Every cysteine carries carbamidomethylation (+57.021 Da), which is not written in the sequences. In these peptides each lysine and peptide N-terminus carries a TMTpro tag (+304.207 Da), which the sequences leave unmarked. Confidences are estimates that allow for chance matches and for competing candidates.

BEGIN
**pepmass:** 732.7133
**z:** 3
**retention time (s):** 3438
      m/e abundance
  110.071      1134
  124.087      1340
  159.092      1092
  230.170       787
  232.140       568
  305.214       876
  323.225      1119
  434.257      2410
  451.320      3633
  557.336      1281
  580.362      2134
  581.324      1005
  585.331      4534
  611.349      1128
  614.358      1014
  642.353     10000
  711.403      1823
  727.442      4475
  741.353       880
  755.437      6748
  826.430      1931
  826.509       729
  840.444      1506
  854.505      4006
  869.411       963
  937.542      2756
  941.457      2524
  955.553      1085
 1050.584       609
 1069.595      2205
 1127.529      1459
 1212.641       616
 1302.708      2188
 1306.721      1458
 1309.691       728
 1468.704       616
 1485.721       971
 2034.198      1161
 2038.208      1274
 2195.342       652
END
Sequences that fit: {"EHGIITNWDDMEK": "99%"}
Mods: only the fixed ones | Molecular formula: C84[13C]14H152N20[15N]4O30S | Precursor error: +0.1 ppm | Explained intensity: 41% | Cleavages seen: 9 of 12 | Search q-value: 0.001 | Precursor neutral mass: 2195.118 Da | Order not fixed by the main ion series: H2-I5
Labelled peaks: 451.320 y1; 580.362 y2; 711.403 y3; 826.430 y4; 941.457 y5; 1127.529 y6; 434.257 b1; 854.505 b5; 955.553 b6; 1069.595 b7; 1485.721 b10; 937.542 b6-H2O; 1468.704 b10-NH3; 826.509 a5; 110.071 imm. H; 159.092 imm. W; 305.214 intact tag

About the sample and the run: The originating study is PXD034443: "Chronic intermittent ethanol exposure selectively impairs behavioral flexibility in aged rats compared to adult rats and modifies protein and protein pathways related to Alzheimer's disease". In terms of species, the sample is from Rattus norvegicus. Experimental condition: material: hippocampus; time: aged (70 weeks old at start); tmt mix: ethanol gavage and water gavage rats; fraction: 19. Digestion protease: trypsin. Data were collected on Q Exactive HF.